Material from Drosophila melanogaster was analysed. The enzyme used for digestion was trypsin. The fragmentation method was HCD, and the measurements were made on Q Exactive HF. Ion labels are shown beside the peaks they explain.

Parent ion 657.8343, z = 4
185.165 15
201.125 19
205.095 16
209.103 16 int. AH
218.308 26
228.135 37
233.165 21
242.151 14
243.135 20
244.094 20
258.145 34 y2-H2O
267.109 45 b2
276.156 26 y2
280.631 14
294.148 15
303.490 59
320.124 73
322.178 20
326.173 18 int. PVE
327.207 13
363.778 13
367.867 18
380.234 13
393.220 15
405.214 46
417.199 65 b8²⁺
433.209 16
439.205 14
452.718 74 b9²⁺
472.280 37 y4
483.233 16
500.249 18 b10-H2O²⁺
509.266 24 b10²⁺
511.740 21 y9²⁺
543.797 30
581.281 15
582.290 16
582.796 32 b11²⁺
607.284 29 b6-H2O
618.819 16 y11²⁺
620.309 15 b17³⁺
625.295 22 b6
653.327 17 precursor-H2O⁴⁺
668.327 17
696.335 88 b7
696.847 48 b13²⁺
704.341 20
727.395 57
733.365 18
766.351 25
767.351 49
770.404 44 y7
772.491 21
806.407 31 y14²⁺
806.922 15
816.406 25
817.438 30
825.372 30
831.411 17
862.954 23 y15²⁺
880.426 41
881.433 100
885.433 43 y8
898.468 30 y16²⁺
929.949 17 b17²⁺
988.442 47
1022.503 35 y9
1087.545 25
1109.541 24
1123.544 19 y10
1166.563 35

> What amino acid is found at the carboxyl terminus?
K, that is, lysine.

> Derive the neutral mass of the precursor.
First m/z − 1.00728, then × 4: 2627.308 Da.

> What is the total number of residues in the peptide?
Residue count: 24.

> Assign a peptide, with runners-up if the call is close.
HEATSVAHALFLDLTHDNPSPVEK
Probability correct: 99%